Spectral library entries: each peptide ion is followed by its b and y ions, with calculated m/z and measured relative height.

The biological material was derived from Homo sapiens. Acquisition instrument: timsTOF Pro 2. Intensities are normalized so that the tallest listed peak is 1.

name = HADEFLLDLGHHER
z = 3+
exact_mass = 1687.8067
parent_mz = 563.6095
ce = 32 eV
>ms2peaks
324.130(0.607) <b3>
432.210(1.000) <y7^2>
441.220(0.683) <y3>
488.752(0.420) <y8^2>
578.279(0.174) <y4>
600.241(0.317) <b5>
635.301(0.473) <y5>
713.325(0.326) <b6>
748.385(0.219) <y6>
826.409(0.388) <b7>
863.412(0.473) <y7>
976.496(0.228) <y8>
1089.580(0.214) <y9>

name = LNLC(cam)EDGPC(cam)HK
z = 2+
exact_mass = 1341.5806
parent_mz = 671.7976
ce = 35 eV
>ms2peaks
228.134(0.641) <b2>
284.172(0.413) <y2>
341.218(0.500) <b3>
501.249(0.304) <b4>
541.255(0.413) <y4>
598.277(0.446) <y5>
713.304(0.473) <y6>
842.346(1.000) <y7>
1002.377(0.277) <y8>
1115.461(0.533) <y9>
1229.504(0.158) <y10>

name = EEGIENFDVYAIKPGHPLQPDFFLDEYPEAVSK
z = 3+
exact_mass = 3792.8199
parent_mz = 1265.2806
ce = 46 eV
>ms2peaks
404.250(1.000) <y4>
630.346(0.602) <y6>
793.409(0.819) <y7>
819.352(1.000) <b7>
900.434(0.699) <b16^2>
922.452(0.955) <y8>
934.379(0.346) <b8>
948.960(0.444) <b17^2>
949.465(0.692) <y16^2>
1005.502(0.737) <b18^2>
1033.447(0.451) <b9>
1037.479(0.504) <y9>
1069.531(0.376) <b19^2>
1143.557(0.624) <y20^2>
1196.511(0.083) <b10>
1207.605(0.910) <y21^2>
1267.548(0.286) <b11>
1656.779(0.068) <y14>

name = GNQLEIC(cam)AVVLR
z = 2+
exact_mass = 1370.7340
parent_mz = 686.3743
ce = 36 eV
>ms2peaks
288.203(1.000) <y2>
300.130(0.991) <b3>
387.271(0.664) <y3>
542.257(0.591) <b5>
557.377(0.918) <y5>
717.408(0.836) <y6>
830.492(0.446) <y7>
959.534(0.964) <y8>
1072.618(0.573) <y9>

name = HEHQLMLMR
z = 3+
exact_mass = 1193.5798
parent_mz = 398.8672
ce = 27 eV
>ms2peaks
153.583(0.494) <y2^2>
267.109(0.280) <b2>
306.159(0.037) <y2>
404.168(0.198) <b3>
419.243(0.535) <y3>
445.221(0.354) <b7^2>
532.226(0.387) <b4>
550.284(1.000) <y4>
645.310(0.304) <b5>
663.368(0.444) <y5>
776.351(0.276) <b6>
791.427(0.416) <y6>